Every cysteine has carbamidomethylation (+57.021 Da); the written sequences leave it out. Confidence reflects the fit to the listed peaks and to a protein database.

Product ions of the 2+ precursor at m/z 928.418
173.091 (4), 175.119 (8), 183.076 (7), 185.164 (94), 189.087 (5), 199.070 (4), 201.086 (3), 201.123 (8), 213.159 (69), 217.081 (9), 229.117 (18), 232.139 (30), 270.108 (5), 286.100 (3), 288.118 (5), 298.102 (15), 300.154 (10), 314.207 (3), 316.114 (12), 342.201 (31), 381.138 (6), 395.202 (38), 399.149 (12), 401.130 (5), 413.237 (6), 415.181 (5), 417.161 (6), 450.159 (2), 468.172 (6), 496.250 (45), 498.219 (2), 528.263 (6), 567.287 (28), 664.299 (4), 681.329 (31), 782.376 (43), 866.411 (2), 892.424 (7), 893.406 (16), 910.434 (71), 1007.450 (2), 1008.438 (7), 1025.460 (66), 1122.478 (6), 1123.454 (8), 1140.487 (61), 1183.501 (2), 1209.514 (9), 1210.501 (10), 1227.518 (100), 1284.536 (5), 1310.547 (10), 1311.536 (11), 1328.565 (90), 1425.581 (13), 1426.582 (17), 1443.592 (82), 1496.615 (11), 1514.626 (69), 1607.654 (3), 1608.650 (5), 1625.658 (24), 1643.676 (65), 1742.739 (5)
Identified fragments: 175.119: y1, 232.139: y2, 395.202: y3, 496.250: y4, 567.287: y5, 681.329: y6, 782.376: y7, 910.434: y8, 1025.460: y9, 1140.487: y10, 1227.518: y11, 1328.565: y12, 1443.592: y13, 1514.626: y14, 1643.676: y15, 1742.739: y16, 213.159: b2, 342.201: b3, 413.237: b4, 528.263: b5, 664.299: y6-NH3, 892.424: y8-H2O, 893.406: y8-NH3, 1007.450: y9-H2O, 1008.438: y9-NH3, 1122.478: y10-H2O, 1123.454: y10-NH3, 1209.514: y11-H2O, 1210.501: y11-NH3, 1310.547: y12-H2O, 1311.536: y12-NH3, 1425.581: y13-H2O, 1496.615: y14-H2O, 1625.658: y15-H2O, 1607.654: b15-NH3, 185.164: a2, 314.207: a3, 173.091: internal AT, 183.076: internal EA-H2O, 189.087: internal TS, 199.070: internal DT-H2O, 201.086: internal EA, 201.123: internal VE-CO, 217.081: internal DT, 229.117: internal VE, 270.108: internal ADT-H2O, 288.118: internal ADT, 298.102: internal EAD-H2O, 300.154: internal VEA, 316.114: internal EAD, 415.181: internal VEAD, 417.161: internal EADT, 1426.582: y13-H2O M+1, 1608.650: b15-NH3 M+1
Peptide: IVEADTSDDQTNATYGR, almost certain, 99%
Mods: none | Share of listed intensity explained: 97% | Bond coverage: 16 of 16 | Precursor neutral mass: 1854.821 Da | Order taken from the database: none

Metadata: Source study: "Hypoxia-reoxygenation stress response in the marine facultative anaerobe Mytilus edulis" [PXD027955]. Sample origin: Mytilus edulis. Cleaved with trypsin. The data come from Q Exactive.